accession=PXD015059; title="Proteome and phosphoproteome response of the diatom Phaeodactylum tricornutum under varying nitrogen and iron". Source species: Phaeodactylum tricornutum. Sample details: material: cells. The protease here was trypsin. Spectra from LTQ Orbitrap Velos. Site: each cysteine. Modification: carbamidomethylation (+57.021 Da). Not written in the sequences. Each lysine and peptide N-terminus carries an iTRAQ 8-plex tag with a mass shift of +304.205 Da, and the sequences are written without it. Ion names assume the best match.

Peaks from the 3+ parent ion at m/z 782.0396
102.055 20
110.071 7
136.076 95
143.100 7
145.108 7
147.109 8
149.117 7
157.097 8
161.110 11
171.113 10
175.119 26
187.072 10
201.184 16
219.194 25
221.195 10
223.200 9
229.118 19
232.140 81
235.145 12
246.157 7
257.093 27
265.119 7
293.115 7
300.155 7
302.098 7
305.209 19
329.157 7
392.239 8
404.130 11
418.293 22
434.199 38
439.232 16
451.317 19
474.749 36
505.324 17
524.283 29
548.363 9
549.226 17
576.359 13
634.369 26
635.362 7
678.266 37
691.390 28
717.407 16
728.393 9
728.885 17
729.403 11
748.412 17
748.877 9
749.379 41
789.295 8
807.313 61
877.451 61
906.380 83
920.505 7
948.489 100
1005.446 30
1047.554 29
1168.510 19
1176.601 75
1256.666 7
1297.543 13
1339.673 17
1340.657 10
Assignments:
175.12	y1
232.14	y2
434.20	y4
549.23	y5
678.27	y6
807.31	y7
906.38	y8
1005.45	y9
1168.51	y10
1297.54	y11
392.24	b1
505.32	b2
576.36	b3
691.39	b4
748.41	b5
877.45	b6
948.49	b7
1047.55	b8
1176.60	b9
1339.67	b10
329.16	y3-H2O
789.30	y7-H2O
548.36	a3
171.11	internal AV
187.07	internal AD
229.12	internal VE
265.12	internal EY-CO
293.12	internal EY
300.16	internal LAD
302.10	internal DGE
102.06	imm E
136.08	imm Y
305.21	intact tag
Best hit: SLADGEAVEYVVEEDSN(deam)GR
Match probability: 95%
Modified residues: deamidation on N17 | Formula: C91[13C]7H154N25[15N]O40 | Calculated mass: 2343.1021 Da | Share of listed intensity explained: 69% | Bond coverage: 17 of 18 | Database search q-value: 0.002 | Measured neutral mass: 2343.097 Da